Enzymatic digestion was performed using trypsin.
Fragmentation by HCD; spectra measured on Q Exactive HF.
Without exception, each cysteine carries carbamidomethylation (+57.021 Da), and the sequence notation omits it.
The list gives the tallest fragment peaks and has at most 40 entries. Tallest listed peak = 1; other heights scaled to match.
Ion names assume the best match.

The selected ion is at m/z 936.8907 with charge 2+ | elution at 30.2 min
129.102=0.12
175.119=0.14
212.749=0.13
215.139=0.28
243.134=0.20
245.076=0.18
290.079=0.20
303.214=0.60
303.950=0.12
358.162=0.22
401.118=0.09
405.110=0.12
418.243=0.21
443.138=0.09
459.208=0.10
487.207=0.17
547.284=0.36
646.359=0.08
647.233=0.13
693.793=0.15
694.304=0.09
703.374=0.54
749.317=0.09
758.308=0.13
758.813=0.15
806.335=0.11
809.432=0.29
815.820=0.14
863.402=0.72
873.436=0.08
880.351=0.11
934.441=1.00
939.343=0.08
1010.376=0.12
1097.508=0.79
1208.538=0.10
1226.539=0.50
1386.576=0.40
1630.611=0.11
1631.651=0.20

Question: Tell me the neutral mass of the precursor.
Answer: 1871.767 Da, from (m/z − 1.00728) × 2.

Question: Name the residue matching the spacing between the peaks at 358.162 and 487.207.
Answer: The gap comes to 129.045. The residue that fits is glutamate (E), residue mass 129.043.

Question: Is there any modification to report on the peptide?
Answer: None.

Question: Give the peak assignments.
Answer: [(129.102, "y1-H2O"), (215.139, "a2"), (243.134, "b2"), (245.076, "int(ED)"), (290.079, "int(EC)"), (303.214, "y2"), (358.162, "b3"), (405.110, "int(DEC)"), (418.243, "y3"), (459.208, "y8-NH3^2+"), (487.207, "b4"), (547.284, "y4"), (646.359, "y5"), (647.233, "b5"), (693.793, "y11^2+"), (703.374, "y6"), (749.317, "y12-H2O^2+"), (758.308, "y12^2+"), (758.813, "y12^2+ isotope"), (815.820, "y13^2+"), (863.402, "y7"), (880.351, "y14^2+"), (934.441, "y8"), (939.343, "b7"), (1010.376, "b8"), (1097.508, "y9"), (1208.538, "y10-H2O"), (1226.539, "y10"), (1386.576, "y11")]

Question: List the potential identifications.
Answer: LEDECEYACGVEDRK (high, 99%)

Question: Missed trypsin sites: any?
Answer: Missed cleavages: 1; C-terminal to R14.

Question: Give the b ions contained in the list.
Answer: b2, b3, b4, b5, b7 and b8.

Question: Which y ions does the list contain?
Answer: y2, y3, y4, y5, y6, y7, y8, y9, y10, y11, y12, y13 and y14.